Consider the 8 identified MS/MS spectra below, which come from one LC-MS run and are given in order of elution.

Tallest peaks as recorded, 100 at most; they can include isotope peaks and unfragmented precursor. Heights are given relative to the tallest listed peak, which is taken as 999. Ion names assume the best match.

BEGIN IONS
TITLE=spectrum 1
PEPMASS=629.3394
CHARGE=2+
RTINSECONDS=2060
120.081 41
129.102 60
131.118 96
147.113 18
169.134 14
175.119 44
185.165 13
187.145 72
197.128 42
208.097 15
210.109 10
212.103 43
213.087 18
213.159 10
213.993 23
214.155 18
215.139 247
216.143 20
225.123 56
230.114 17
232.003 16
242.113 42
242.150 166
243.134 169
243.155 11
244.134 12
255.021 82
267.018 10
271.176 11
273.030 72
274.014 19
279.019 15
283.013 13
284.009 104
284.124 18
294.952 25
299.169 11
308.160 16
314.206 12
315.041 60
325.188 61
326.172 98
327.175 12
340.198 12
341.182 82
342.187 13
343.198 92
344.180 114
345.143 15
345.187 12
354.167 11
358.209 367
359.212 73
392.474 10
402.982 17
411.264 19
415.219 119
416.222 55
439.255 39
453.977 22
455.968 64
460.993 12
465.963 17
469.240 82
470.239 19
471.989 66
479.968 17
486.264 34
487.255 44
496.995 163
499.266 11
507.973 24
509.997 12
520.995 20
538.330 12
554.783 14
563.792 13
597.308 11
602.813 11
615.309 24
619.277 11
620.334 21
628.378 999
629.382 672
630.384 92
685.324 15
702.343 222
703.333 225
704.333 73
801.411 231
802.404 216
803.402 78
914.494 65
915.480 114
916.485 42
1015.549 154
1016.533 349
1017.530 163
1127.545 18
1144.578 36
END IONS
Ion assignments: 358.209: y3, 215.139: a2, 801.411: y7, 702.343: y6, 243.134: b2, 1015.549: y9, 344.180: b3, 326.172: b3-18, 341.182: y3-17, 469.240: y4-17, 359.212: y3 iso1, 914.494: y8, 129.102: y1-18, 225.123: b2-18, 212.103: int. PN, 439.255: b4-18, 1144.578: y10, 486.264: y4, 615.309: y5, 620.334: prec-18^2+, 216.143: a2 iso1, 470.239: y4-17 iso1, 147.113: y1, 308.160: y5^2+, 345.143: int. SEQ, 185.165: int. LV-28, 342.187: y3-17 iso1, 563.792: y10-18^2+, 340.198: y3-18, 345.187: b3 iso1, 314.206: int. TLV, 327.175: b3-18 iso1, 499.266: y9-18^2+, 213.159: int. LV
Peptide call: LQ[+0.9840]TLVSEQPNK
ID confidence: 0.95
Chemical formula: C54H92N14O20

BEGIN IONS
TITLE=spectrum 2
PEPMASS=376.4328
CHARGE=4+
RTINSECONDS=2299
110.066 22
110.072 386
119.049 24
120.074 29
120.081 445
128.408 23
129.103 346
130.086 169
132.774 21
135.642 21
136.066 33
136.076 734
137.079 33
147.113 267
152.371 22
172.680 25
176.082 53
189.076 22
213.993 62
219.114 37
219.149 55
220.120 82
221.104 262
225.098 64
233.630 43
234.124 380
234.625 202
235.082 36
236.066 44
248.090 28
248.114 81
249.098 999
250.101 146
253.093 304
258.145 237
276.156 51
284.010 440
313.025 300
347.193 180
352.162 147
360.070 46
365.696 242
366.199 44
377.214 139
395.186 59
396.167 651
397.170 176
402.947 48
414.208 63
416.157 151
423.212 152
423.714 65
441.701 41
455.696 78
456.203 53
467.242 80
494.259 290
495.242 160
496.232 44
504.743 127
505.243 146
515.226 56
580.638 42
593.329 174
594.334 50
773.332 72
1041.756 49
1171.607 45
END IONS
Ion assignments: 249.098: b2, 136.076: Y immonium, 396.167: b3, 120.081: F immonium, 110.072: H immonium, 129.103: y1-18, 253.093: int. DH, 494.259: y4, 147.113: y1, 221.104: a2, 365.696: y6^2+, 258.145: y2-18, 347.193: y3, 397.170: b3 iso1, 593.329: y5, 130.086: y1-17, 423.212: y7^2+, 416.157: int. YDH, 352.162: int. DHV, 250.101: b2 iso1, 505.243: y8^2+ iso1, 504.743: y8^2+, 455.696: b7^2+, 773.332: b6, 423.714: y7^2+ iso1, 225.098: int. DH-28, 414.208: y7-18^2+, 515.226: int. VYDH, 276.156: y2, 594.334: y5 iso1, 366.199: y6^2+ iso1, 219.114: int. FA, 137.079: Y immonium iso1
Peptide call: [-17.0265]-QHFVYDHVFAEK
ID confidence: 0.99
Chemical formula: C72H95N17O19

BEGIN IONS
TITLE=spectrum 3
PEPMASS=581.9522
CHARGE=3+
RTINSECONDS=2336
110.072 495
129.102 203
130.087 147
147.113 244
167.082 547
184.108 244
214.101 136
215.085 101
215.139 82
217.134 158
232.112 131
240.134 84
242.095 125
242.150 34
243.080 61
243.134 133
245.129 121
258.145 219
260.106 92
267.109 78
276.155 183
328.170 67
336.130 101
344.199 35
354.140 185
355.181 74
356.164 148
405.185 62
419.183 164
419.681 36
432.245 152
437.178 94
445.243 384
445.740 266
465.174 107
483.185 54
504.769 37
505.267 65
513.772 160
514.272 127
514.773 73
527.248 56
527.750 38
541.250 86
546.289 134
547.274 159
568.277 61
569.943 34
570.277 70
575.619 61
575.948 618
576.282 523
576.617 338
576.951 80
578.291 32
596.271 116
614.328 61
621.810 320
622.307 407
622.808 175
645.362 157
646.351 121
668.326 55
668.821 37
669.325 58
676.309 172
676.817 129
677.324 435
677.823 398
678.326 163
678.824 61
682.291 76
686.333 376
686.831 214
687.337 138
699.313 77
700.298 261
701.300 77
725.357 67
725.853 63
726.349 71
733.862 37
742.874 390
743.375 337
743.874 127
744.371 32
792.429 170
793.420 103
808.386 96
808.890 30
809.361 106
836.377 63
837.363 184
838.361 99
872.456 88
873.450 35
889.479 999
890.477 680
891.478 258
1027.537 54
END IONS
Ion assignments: 889.479: y8, 890.477: y8 iso1, 575.948: prec-18^3+, 576.282: prec-18^3+ iso1, 110.072: H immonium, 677.324: y12-18^2+, 622.307: y11^2+ iso1, 677.823: y12-18^2+ iso1, 742.874: y13^2+, 445.243: y8^2+, 686.333: y12^2+, 576.617: prec-18^3+ iso2, 743.375: y13^2+ iso1, 621.810: y11^2+, 700.298: b6-18, 891.478: y8 iso2, 147.113: y1, 258.145: y2-18, 686.831: y12^2+ iso1, 129.102: y1-18, 354.140: int. SEH, 837.363: b7-18, 276.155: y2, 622.808: y11^2+ iso2, 676.309: b12-18^2+, 792.429: y7, 419.183: b7-18^2+, 678.326: y12-18^2+ iso2, 513.772: y9^2+, 217.134: int. PF-28, 645.362: y6, 432.245: y4, 356.164: b3-17, 130.087: y1-17, 687.337: y12^2+ iso2, 546.289: y5, 243.134: int. LQ[+0.9840], 232.112: a2, 676.817: b12-18^2+ iso1, 514.272: y9^2+ iso1, 743.874: y13^2+ iso2, 242.095: b2-18, 245.129: int. PF, 336.130: int. SEH-18, 838.361: b7-18 iso1, 808.386: y14^2+, 260.106: b2, 872.456: y8-17, 215.139: int. LQ[+0.9840]-28, 576.951: prec-18^3+ iso3, 267.109: int. EH, 701.300: b6-18 iso1, 355.181: b3-18, 514.773: y9^2+ iso2, 678.824: y12-18^2+ iso3, 243.080: b2-17, 614.328: int. PFVNGV, 483.185: int. Q[+0.9840]SEH, 733.862: y13-18^2+, 504.769: y9-18^2+, 419.681: b7-18^2+ iso1, 344.199: int. PFV, 744.371: y13^2+ iso3, 578.291: y10^2+, 808.890: y14^2+ iso1
Peptide call: QMLQ[+0.9840]SEHPFVNGVEK
ID confidence: 0.95
Chemical formula: C76H118N20O25S

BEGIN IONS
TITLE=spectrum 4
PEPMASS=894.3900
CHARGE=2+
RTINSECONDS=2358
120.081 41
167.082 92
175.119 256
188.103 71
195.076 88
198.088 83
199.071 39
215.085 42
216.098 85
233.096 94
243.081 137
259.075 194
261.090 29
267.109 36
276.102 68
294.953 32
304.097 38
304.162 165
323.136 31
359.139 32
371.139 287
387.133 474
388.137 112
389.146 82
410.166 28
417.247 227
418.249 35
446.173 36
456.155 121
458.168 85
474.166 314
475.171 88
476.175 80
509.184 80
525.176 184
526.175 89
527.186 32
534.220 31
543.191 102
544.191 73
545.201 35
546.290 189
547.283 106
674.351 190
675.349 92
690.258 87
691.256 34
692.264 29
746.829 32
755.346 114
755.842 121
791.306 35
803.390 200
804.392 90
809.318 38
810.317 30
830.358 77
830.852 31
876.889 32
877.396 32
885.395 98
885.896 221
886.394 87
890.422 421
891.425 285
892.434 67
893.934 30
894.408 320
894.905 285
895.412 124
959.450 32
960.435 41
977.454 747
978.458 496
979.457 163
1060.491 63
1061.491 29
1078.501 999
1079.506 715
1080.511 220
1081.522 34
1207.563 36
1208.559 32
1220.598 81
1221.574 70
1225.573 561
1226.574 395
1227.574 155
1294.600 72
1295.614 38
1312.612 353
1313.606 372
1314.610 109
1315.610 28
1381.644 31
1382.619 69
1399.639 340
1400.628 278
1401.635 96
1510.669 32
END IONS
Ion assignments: 1078.501: y9, 977.454: y8, 1079.506: y9 iso1, 1225.573: y10, 978.458: y8 iso1, 890.422: y7, 1226.574: y10 iso1, 1313.606: y11 iso1, 1312.612: y11, 1399.639: y12, 371.139: b3-18, 891.425: y7 iso1, 175.119: y1, 417.247: y3, 1080.511: y9 iso2, 803.390: y6, 674.351: y5, 546.290: y4, 304.162: y2, 979.457: y8 iso2, 1227.574: y10 iso2, 243.081: b2-18, 755.842: y13-17^2+, 755.346: y13-18^2+, 1314.610: y11 iso2, 885.395: prec-18^2+, 233.096: a2, 675.349: y5 iso1, 804.392: y6 iso1, 458.168: b4-18, 216.098: int. QS, 198.088: int. QS-18, 389.146: b3, 1294.600: y11-18, 188.103: int. QS-28, 1382.619: y12-17, 892.434: y7 iso2, 1060.491: y9-18, 120.081: F immonium, 960.435: y8-17, 1295.614: y11-18 iso1, 1207.563: y10-18, 418.249: y3 iso1, 1081.522: y9 iso3, 1208.559: y10-18 iso1, 959.450: y8-18, 1510.669: y13-17, 1061.491: y9-18 iso1, 261.090: b2, 1315.610: y11 iso3
Peptide call: Q[+0.9840]MQSSFTSSEQELER
ID confidence: 0.99
Chemical formula: C72H114N20O31S

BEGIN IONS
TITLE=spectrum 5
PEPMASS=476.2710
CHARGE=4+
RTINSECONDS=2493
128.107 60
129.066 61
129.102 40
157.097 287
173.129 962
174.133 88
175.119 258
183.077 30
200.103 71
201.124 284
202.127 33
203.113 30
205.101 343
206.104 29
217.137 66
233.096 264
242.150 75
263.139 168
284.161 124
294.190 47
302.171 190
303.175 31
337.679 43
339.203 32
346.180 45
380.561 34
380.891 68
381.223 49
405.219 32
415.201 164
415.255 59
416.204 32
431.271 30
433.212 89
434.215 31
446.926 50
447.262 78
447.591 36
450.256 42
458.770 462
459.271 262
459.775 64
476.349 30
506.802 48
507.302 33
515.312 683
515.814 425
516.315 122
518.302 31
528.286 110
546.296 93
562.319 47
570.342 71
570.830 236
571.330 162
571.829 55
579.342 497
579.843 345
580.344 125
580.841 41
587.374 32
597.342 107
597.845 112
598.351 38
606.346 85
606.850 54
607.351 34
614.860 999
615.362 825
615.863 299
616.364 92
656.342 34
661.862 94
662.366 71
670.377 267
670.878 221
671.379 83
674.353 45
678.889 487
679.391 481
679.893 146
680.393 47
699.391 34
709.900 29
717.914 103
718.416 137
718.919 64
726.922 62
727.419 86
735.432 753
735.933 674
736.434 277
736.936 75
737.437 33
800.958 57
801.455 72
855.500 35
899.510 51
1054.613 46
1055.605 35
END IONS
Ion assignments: 614.860: y10^2+, 173.129: a2, 615.362: y10^2+ iso1, 735.432: y12^2+, 515.312: y8^2+, 735.933: y12^2+ iso1, 579.342: y9^2+, 678.889: y11^2+, 679.391: y11^2+ iso1, 458.770: y7^2+, 515.814: y8^2+ iso1, 579.843: y9^2+ iso1, 205.101: int. TM-28, 615.863: y10^2+ iso2, 201.124: b2, 736.434: y12^2+ iso2, 670.377: y11-17^2+, 233.096: int. TM, 459.271: y7^2+ iso1, 175.119: y1, 570.830: y9-17^2+, 670.878: y11-17^2+ iso1, 302.171: b3, 415.201: b4-18, 571.330: y9-17^2+ iso1, 679.893: y11^2+ iso2, 580.344: y9^2+ iso2, 284.161: b3-18, 516.315: y8^2+ iso2, 528.286: b5-18, 546.296: b5, 616.364: y10^2+ iso3, 433.212: b4, 174.133: a2 iso1, 727.419: y12-17^2+ iso1, 606.346: y10-17^2+, 671.379: y11-17^2+ iso2, 242.150: int. LQ, 736.936: y12^2+ iso3, 801.455: y13^2+ iso1, 200.103: int. QA, 570.342: y4-17, 459.775: y7^2+ iso2, 726.922: y12-17^2+, 415.255: y6^2+, 800.958: y13^2+, 571.829: y9-17^2+ iso2, 606.850: y10-17^2+ iso1, 899.510: y7-17, 506.802: y8-17^2+, 680.393: y11^2+ iso3, 294.190: y4^2+, 674.353: b6, 346.180: int. TML, 450.256: y7-17^2+, 580.841: y9^2+ iso3, 656.342: b6-18, 607.351: y10-17^2+ iso2, 699.391: y5-17, 507.302: y8-17^2+ iso1, 202.127: b2 iso1, 587.374: y4, 416.204: b4-18 iso1, 405.219: a4, 518.302: a5, 434.215: b4 iso1, 303.175: b3 iso1, 431.271: y3, 206.104: int. TM-28 iso1
Peptide call: TVTMLQAQLSLERQKR
ID confidence: 0.99
Chemical formula: C80H144N26O25S

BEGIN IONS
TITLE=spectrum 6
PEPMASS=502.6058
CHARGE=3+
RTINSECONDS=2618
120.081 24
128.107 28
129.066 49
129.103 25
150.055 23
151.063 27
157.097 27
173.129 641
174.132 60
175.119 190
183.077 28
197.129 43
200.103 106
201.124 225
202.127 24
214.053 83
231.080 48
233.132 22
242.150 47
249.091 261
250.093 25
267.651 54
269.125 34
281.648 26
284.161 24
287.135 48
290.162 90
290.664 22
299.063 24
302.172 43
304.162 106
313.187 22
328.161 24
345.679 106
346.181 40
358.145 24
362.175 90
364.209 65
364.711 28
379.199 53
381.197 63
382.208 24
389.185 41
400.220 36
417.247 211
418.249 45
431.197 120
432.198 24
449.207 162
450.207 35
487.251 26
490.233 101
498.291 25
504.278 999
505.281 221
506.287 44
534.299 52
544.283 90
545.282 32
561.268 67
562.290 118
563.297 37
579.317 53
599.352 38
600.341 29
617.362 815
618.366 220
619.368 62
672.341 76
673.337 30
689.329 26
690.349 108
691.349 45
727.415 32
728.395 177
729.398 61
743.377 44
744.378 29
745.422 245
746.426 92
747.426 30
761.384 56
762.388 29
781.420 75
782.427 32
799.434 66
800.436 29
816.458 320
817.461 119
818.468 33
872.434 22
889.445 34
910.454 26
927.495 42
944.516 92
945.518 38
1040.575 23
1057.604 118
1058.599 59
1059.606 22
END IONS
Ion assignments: 504.278: y4, 617.362: y5, 173.129: a2, 816.458: y7, 249.091: int. TM[+15.9949], 745.422: y6, 201.124: b2, 505.281: y4 iso1, 618.366: y5 iso1, 417.247: y3, 175.119: y1, 728.395: y6-17, 449.207: b4, 431.197: b4-18, 817.461: y7 iso1, 562.290: b5, 1057.604: y9, 690.349: b6, 200.103: int. QA, 304.162: y2, 490.233: int. TM[+15.9949]LQ, 944.516: y8, 746.426: y6 iso1, 544.283: b5-18, 362.175: int. TM[+15.9949]L, 672.341: b6-18, 799.434: y7-17, 364.209: y6-18^2+, 619.368: y5 iso2, 729.398: y6-17 iso1, 174.132: a2 iso1, 1058.599: y9 iso1, 761.384: b7, 534.299: a5, 231.080: int. TM[+15.9949]-18, 287.135: y2-17, 242.150: int. LQ, 418.249: y3 iso1, 691.349: b6 iso1, 743.377: b7-18, 506.287: y4 iso2, 302.172: b3, 927.495: y8-17, 389.185: int. M[+15.9949]LQ, 599.352: y5-18, 945.518: y8 iso1, 563.297: b5 iso1, 400.220: y3-17, 450.207: b4 iso1, 889.445: b8, 818.468: y7 iso2, 727.415: y6-18, 545.282: b5-18 iso1, 747.426: y6 iso2, 744.378: b7-18 iso1, 800.436: y7-17 iso1, 600.341: y5-17, 762.388: b7 iso1, 364.711: y6-18^2+ iso1, 487.251: y4-17, 250.093: int. TM[+15.9949] iso1, 498.291: b5-64, 432.198: b4-18 iso1, 284.161: b3-18, 202.127: b2 iso1, 328.161: int. QAQ, 1040.575: y9-17, 1059.606: y9 iso2, 313.187: int. LQA
Peptide call: TVTM[+15.9949]LQAQLSLER
ID confidence: 0.99
Chemical formula: C63H112N18O22S

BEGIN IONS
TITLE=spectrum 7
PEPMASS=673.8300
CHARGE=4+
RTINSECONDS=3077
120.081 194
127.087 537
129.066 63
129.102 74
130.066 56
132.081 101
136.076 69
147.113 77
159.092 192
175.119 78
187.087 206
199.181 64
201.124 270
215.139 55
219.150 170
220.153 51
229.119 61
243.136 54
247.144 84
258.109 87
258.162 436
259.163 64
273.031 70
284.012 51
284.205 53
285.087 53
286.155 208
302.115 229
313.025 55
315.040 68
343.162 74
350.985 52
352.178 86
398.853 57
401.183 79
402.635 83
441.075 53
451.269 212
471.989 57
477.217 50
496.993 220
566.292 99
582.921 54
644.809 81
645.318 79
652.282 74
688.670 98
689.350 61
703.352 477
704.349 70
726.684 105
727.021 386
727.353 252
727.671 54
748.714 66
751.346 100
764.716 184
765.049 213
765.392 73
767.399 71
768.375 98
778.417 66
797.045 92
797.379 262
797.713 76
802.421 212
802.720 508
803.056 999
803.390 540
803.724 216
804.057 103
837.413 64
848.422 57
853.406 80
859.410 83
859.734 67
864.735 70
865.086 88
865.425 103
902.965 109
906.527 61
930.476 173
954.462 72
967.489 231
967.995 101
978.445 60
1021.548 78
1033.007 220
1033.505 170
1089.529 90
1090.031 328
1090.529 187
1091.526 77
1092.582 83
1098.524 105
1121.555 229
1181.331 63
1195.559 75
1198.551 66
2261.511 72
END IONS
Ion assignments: 803.056: y19^3+, 803.390: y19^3+ iso1, 703.352: y5, 258.162: a2, 727.021: y17^3+, 1090.031: y17^2+, 201.124: int. DL-28, 727.353: y17^3+ iso1, 967.489: y15^2+, 302.115: int. WD, 1033.007: y16^2+, 803.724: y19^3+ iso2, 765.049: y18^3+ iso1, 802.421: y6, 451.269: y3, 286.155: b2, 159.092: W immonium, 1090.529: y17^2+ iso1, 764.716: y18^3+, 930.476: y7, 1033.505: y16^2+ iso1, 902.965: y14^2+, 865.425: y20^3+ iso1, 804.057: y19^3+ iso3, 967.995: y15^2+ iso1, 566.292: y4, 865.086: y20^3+, 352.178: y5^2+, 645.318: y15^3+, 401.183: b3, 175.119: y1, 1195.559: y19-17^2+, 343.162: int. DLN, 767.399: y12^2+, 136.076: Y immonium, 259.163: a2 iso1, 229.119: int. DL, 215.139: int. IE-28, 243.136: int. IE
Peptide call: VWDLNMEN[+0.9840]RPIETYQVHDYLR
ID confidence: 0.95
Chemical formula: C120H178N32O37S

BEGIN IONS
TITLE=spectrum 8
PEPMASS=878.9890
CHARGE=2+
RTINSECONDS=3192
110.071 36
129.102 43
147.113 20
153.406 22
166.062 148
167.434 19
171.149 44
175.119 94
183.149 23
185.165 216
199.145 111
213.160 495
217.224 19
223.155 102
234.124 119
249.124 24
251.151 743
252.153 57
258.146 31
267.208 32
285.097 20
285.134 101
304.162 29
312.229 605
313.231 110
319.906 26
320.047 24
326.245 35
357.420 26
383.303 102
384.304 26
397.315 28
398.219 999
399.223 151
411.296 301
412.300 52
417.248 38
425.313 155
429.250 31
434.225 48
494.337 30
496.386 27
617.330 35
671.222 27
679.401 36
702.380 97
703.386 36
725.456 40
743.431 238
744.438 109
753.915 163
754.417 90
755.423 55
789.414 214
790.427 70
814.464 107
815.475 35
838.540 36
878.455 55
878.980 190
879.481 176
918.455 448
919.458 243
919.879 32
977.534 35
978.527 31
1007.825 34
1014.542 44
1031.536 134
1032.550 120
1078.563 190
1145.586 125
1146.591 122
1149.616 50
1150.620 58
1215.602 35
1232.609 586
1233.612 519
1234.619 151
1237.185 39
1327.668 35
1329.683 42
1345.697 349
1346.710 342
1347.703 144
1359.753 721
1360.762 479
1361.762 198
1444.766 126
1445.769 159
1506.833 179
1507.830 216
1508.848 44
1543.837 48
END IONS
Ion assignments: 312.229: b3, 1232.609: y11, 1233.612: y11 iso1, 213.160: b2, 918.455: y8, 1345.697: y12, 1346.710: y12 iso1, 411.296: b4, 919.458: y8 iso1, 185.165: a2, 789.414: y7, 1445.769: y13 iso1, 399.223: int. GEVL, 1234.619: y11 iso2, 1347.703: y12 iso2, 1031.536: y9, 1444.766: y13, 1145.586: y10, 1146.591: y10 iso1, 199.145: int. VV, 313.231: b3 iso1, 383.303: a4, 702.380: y6, 175.119: y1, 412.300: b4 iso1, 1543.837: y14, 171.149: int. VV-28, 725.456: b7, 417.248: y3, 703.386: y6 iso1, 838.540: b8, 304.162: y2, 384.304: a4 iso1
Peptide call: LVVVISNIESGEVLER isolated at M+1
ID confidence: 0.90
Chemical formula: C77H134N20O26

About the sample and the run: organism=Homo sapiens. Enzyme used for proteolysis: trypsin. Fragmentation was carried out by HCD.